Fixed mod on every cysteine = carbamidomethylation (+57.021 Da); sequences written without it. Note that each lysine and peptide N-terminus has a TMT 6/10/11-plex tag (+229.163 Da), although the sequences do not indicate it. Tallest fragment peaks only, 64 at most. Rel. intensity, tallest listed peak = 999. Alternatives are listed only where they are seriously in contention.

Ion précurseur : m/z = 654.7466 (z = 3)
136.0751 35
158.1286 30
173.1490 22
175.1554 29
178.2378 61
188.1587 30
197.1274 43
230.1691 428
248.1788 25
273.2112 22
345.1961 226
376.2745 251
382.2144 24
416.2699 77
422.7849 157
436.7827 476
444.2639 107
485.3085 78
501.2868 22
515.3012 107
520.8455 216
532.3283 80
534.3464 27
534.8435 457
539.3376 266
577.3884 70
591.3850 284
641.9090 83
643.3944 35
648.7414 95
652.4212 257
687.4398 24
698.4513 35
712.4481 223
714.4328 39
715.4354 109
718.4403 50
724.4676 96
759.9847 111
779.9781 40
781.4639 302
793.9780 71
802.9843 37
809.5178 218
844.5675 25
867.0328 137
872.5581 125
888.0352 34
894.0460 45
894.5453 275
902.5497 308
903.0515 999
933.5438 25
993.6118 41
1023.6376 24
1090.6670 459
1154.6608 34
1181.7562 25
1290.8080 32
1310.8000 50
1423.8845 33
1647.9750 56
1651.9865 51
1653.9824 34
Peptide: DVAKPVIELYK (prob. 99%)
Chemical formula: C84[13C]12H159N16[15N]3O23
Calculated monoisotopic mass: 1961.2170 Da
Share of listed intensity explained: 63%
Bond coverage: 10 of 10
Matched peaks: 376.2745 = y1, 539.3376 = y2, 652.4212 = y3, 781.4639 = y4, 894.5453 = y5, 993.6118 = y6, 1090.6670 = y7, 724.4676 = y8++, 759.9847 = y9++, 809.5178 = y10++, 345.1961 = b1, 444.2639 = b2, 515.3012 = b3, 872.5581 = b4, 436.7827 = b4++, 485.3085 = b5++, 534.8435 = b6++, 1181.7562 = b7, 591.3850 = b7++, 1310.8000 = b8, 1423.8845 = b9, 712.4481 = b9++, 793.9780 = b10++, 416.2699 = a2, 844.5675 = a4, 648.7414 = parent-H2O+++, 197.1274 = int(PV), 136.0751 = immonium Y, 230.1691 = tag ion

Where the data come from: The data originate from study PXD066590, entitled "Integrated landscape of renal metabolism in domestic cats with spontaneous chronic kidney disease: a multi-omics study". Biological source: Felis catus. Experimental condition: material: kidney cortex. The protease used was trypsin. Source instrument: Orbitrap Fusion Lumos.